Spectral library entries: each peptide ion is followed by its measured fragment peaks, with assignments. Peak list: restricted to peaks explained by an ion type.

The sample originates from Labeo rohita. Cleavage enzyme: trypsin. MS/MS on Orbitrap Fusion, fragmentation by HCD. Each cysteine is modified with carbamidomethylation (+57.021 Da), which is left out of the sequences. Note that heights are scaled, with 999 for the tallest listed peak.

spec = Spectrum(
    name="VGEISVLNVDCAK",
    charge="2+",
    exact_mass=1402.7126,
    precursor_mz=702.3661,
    peak_mz=[102.054, 129.101, 130.086, 133.042, 147.112, 157.095, 201.121, 258.141, 286.137, 300.155, 371.226, 378.177, 399.220, 493.203, 592.268, 706.312, 819.397, 918.460, 1005.493, 1118.566],
    abundance=[150, 347, 94, 99, 236, 393, 124, 142, 931, 105, 164, 264, 115, 251, 161, 476, 684, 348, 999, 231],
    label=["E immonium", "a2", "y1-NH3", "C(cam) immonium", "y1", "b2", "y2-NH3", "a3", "b3", "internal GEI", "a4", "y3", "b4", "y4", "y5", "y6", "y7", "y8", "y9", "y10"]
)
Estimated confidence: confident, 99%

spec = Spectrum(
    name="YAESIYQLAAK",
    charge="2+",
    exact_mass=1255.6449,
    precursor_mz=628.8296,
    peak_mz=[102.054, 129.101, 130.085, 136.075, 147.112, 200.138, 201.122, 207.111, 235.106, 272.159, 289.184, 402.269, 530.330, 693.387, 806.476, 893.503, 1022.543, 1093.575],
    abundance=[174, 809, 135, 999, 320, 775, 217, 791, 404, 180, 121, 129, 126, 363, 101, 323, 327, 122],
    label=["E immonium", "y1-H2O", "y1-NH3", "Y immonium", "y1", "y2-H2O", "y2-NH3", "a2", "b2", "y3-NH3", "y3", "y4", "y5", "y6", "y7", "y8", "y9", "y10"]
)
Estimated confidence: confident, 99%

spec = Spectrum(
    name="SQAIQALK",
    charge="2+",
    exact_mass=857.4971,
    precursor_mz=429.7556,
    peak_mz=[101.070, 129.101, 130.085, 147.112, 199.070, 216.096, 260.195, 287.133, 313.185, 331.232, 384.221, 441.279, 442.264, 459.289, 572.372, 643.408, 754.438],
    abundance=[107, 463, 287, 535, 145, 764, 219, 164, 617, 359, 507, 101, 186, 255, 258, 999, 311],
    label=["Q immonium", "y1-H2O", "y1-NH3", "y1", "b2-NH3", "b2", "y2", "b3", "internal QAI", "y3", "internal AIQA", "y4-H2O", "y4-NH3", "y4", "y5", "y6", "y7-NH3"]
)
Estimated confidence: confident, 99%